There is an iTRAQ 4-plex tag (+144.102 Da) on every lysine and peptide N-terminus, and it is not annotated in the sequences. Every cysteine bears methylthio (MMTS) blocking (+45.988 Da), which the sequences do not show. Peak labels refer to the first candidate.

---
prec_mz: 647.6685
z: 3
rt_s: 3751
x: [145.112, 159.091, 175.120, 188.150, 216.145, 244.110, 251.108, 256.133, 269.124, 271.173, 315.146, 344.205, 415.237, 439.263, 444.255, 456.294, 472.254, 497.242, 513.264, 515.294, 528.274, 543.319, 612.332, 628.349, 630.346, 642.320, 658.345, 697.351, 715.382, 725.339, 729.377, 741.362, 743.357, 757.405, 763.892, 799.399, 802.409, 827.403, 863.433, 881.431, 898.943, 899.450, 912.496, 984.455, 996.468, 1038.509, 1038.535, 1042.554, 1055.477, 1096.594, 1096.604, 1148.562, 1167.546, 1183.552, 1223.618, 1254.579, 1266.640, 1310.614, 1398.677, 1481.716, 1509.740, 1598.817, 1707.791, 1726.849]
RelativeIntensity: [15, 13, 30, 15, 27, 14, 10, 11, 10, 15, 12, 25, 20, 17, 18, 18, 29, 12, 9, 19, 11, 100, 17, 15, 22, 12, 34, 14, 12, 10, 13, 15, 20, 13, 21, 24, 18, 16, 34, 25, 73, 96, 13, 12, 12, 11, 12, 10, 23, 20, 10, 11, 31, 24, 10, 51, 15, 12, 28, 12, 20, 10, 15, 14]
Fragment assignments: 159.091 [imm W] | 175.120 [y1] | 188.150 [a1] | 216.145 [b1] | 271.173 [y2-17] | 315.146 [internal AGW] | 344.205 [b2] | 415.237 [b3] | 439.263 [y4-17] | 456.294 [y4] | 513.264 [b8-17(2+)] | 528.274 [y10(2+)] | 543.319 [y5] | 630.346 [a5] | 658.345 [b5] | 697.351 [y7-18] | 715.382 [y7] | 743.357 [b13(2+)] | 757.405 [b6] | 763.892 [y14(2+)] | 799.399 [y15(2+)] | 802.409 [y8] | 827.403 [b15(2+)] | 863.433 [y16(2+)] | 881.431 [y9-18] | 899.450 [y9] | 1038.535 [y10-17] | 1042.554 [b8] | 1266.640 [b11-17] | 1398.677 [b12] | 1509.740 [y14-17]
Candidates: {"AQAGWVERPSGDSPAIR": "high"}
Chemical formula: C81[13C]3H133N26[15N]O26 | Share of listed intensity explained: 56% | Cleavages seen: 13 of 16 | From protein: Sigma-54-dependent Fis family transcriptional regulator (DN052_12855, A0A2W1K1L6) | Location: 135-151 | Stretches of unproven order: G4-W5, G11-D12, P14-A15

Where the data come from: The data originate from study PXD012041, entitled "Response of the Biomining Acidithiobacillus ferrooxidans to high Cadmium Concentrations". Sample source (organism): Acidithiobacillus ferrooxidans ATCC 53993. The study asks how the biomining acidophile Acidithiobacillus ferrooxidans ATCC 53993 copes with high cadmium concentrations. Cells grown without cadmium, cells adapted to 100 mM CdSO4 and cells given a 60 min shock in 75 mM CdSO4 were compared by iTRAQ 4-plex quantitative proteomics. The three labelled samples were pooled into one mix, which was injected three times as technical replicates. Experimental condition: strain: ATCC 53993; material: cells; itraq mix: control (114), adapted to 100 mM CdSO4 (115), 60 min shock in 75 mM CdSO4 (116). Proteins were subjected to digestion with trypsin. Note that the instrument was TripleTOF 5600.